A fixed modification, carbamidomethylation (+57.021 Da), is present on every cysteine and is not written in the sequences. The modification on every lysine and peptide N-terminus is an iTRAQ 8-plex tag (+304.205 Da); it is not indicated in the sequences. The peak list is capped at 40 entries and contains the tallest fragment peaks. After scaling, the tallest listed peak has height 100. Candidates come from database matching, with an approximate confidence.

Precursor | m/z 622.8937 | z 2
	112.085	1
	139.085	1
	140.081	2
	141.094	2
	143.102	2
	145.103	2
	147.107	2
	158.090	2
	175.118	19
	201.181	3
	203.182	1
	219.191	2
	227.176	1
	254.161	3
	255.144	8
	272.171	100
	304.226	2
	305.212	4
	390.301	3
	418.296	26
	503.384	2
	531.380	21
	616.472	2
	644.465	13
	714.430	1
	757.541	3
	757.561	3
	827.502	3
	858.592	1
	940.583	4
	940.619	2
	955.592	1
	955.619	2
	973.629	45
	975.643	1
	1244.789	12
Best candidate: LLILTDPR, probability 99%
Modified residues: only the fixed ones
Calculated monoisotopic mass: 1243.7807 Da
Mass error: -6.3 ppm
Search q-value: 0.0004
Order not shown by the fragments: none
Explained peaks: {"272.171": "y2", "973.629": "b6", "418.296": "b1", "531.380": "b2", "175.118": "y1", "644.465": "b3", "1244.789": "precursor", "255.144": "y2-NH3", "305.212": "cleaved tag", "757.541": "b4", "390.301": "a1", "827.502": "y7", "254.161": "y2-H2O", "503.384": "a2", "158.090": "y1-NH3", "616.472": "a3", "955.619": "b6-H2O", "227.176": "internal LI", "858.592": "b5"}

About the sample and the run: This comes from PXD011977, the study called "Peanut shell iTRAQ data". The sample under study is from Arachis hypogaea. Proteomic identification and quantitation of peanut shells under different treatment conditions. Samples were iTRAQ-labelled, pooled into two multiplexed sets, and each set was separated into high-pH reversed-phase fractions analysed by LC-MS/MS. Conditions of this sample: run type: fraction series; material: shell; extract: high-pH reversed-phase peptide fraction; itraq channels: mixed treatment conditions. Protease for the digest: trypsin. Spectrometer: TripleTOF 5600.